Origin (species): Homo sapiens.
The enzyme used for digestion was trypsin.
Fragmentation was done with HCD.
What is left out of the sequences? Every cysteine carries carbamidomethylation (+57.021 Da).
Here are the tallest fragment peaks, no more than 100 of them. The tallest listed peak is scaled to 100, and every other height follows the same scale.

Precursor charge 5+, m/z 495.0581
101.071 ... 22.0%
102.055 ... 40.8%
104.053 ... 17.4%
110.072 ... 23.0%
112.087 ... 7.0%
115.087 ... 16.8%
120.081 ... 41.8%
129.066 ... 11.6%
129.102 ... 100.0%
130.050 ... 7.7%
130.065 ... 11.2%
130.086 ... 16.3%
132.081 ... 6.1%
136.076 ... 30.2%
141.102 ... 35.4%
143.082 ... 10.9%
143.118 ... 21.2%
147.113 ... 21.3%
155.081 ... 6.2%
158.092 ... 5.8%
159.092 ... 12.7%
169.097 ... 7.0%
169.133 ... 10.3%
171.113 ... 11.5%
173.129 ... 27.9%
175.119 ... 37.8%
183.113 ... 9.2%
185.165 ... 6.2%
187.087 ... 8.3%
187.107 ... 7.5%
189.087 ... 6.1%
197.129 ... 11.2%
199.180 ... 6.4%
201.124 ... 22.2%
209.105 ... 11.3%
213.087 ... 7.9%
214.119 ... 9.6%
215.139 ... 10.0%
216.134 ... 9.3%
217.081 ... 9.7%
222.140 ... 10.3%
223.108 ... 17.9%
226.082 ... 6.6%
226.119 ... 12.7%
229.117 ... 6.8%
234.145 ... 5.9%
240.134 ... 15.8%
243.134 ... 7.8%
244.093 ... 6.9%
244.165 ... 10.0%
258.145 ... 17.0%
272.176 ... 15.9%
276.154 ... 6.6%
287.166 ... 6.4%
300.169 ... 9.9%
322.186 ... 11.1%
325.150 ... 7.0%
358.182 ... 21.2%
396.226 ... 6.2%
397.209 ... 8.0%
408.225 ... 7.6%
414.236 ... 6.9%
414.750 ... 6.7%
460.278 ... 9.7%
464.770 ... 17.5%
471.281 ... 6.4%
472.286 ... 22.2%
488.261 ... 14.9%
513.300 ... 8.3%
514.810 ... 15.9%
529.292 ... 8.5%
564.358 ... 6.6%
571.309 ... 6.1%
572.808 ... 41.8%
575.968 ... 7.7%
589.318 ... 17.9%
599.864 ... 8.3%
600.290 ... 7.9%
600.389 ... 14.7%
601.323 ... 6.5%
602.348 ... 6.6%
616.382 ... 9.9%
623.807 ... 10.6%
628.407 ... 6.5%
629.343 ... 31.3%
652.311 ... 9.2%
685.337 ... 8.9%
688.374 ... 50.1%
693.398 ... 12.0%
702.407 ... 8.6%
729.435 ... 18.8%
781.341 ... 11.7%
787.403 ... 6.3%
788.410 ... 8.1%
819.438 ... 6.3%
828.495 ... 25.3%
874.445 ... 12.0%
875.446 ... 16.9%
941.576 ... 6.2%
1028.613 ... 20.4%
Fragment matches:
- imm(Q), 101.071
- imm(E), 102.055
- imm(R-17), 112.087
- y(1)-17, 158.092
- y(1), 175.119
- y(4)(2+), 287.166
- b(3), 358.182
- y(6)(2+), 408.225
- y(7)(2+), 464.770
- y(8)(2+), 529.292
- y(9)(2+), 572.808
- y(5)-17, 685.337
- y(11)(2+), 693.398
Likeliest peptide: SNRIEEQNDKISELIERNQR - good
Mods: none; Elemental formula: C100H171N35O38; Share of listed intensity explained: 17%; From protein: FK506-binding protein 15 (FKBP15, Q5T1M5); Observed mass: 2470.254 Da; Residues whose order the peaks leave open: S1-R3, I4-D9, K10-I11, I15-E16, R17-Q19